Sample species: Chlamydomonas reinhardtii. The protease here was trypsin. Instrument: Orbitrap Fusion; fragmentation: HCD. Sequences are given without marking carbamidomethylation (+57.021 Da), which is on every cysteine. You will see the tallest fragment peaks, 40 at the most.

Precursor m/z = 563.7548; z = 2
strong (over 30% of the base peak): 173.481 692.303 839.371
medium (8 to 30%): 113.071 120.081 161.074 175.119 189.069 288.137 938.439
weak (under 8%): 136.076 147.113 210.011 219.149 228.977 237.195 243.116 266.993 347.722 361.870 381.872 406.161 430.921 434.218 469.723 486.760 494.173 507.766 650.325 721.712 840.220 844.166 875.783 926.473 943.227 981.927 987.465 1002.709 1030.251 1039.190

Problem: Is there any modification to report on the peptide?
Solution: No modification to report.

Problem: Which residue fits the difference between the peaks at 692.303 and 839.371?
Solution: The spacing comes out at 147.068. That corresponds to phenylalanine (F), residue mass 147.068.

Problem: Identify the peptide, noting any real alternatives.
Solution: GMVFEEMQR
P(correct): 0.99

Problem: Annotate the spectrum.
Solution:
175.119	y1
434.218	y3
692.303	y5
839.371	y6
938.439	y7
469.723	y7²⁺
189.069	b2
288.137	b3
161.074	a2
406.161	internal FEE
120.081	F immonium

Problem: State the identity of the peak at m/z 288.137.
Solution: Peak m/z 288.137 -> b3: the first 3 residues (GMV), charge 1+.

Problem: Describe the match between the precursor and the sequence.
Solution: The calculated m/z is 563.7546, so the error is +0.3 ppm.